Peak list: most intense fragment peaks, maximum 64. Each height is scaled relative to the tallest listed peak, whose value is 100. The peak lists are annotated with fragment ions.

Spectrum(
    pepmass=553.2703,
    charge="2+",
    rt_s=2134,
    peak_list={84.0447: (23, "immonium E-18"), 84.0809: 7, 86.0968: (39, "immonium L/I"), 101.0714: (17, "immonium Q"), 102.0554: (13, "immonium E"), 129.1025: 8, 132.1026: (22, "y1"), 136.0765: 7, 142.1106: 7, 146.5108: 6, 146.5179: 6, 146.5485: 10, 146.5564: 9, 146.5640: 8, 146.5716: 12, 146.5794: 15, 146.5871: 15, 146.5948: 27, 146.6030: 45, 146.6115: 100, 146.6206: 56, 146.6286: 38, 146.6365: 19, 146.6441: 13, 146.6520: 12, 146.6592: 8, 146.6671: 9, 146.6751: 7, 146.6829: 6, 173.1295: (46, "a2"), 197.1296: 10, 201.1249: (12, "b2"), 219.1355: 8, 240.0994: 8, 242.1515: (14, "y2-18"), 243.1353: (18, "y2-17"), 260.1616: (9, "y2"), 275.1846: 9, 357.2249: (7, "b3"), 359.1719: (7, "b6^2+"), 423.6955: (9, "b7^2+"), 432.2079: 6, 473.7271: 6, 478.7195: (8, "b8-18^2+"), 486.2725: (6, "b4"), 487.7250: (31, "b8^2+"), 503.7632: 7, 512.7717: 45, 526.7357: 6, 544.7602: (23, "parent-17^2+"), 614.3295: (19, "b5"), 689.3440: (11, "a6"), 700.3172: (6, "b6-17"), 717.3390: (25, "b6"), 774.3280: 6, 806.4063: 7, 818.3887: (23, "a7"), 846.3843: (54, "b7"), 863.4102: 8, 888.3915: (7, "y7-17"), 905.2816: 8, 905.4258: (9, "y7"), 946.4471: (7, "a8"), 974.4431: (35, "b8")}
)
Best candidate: TVREQCEQL
Confidence: 99%
Modified residues: none
Monoisotopic mass: 1104.5234 Da
Error: +2.4 ppm
Backbone bonds with an ion: 7 of 8
Order not fixed by the main ion series: T1-V2

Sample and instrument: The sample comes from Homo sapiens. Conditions of this sample: run type: fraction series; strain: SK-N-MC expressing HLA-A*02:01; material: cells; health: Ewing sarcoma; treatment: interferon gamma; dose: 100 IU/mL; time: 24 h; extract: HLA class I peptides (bb7.2 immunoprecipitation); fraction: 2. Sample preparation did not include digestion with a protease. Spectra from Orbitrap Fusion, fragmentation method HCD.